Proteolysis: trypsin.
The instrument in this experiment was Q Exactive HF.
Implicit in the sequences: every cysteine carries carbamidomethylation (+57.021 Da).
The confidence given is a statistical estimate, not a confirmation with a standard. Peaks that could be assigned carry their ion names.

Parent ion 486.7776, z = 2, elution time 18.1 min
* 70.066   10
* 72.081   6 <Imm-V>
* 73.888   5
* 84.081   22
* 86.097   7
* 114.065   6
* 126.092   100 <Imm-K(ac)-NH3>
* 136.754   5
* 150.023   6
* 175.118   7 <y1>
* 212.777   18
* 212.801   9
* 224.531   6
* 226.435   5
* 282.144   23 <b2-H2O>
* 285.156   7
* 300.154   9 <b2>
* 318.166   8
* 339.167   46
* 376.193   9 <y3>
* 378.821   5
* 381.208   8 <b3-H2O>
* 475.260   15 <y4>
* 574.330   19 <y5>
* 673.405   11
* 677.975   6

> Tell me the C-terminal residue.
Arginine [R].

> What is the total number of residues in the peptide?
Residues: 8.

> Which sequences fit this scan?
* EK(ac)VVVSNR (0.99)

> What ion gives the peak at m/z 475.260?
At m/z 475.260: y4, corresponding to the last 4 residues (VSNR), charge 1+.

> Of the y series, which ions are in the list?
y1, y3, y4 and y5.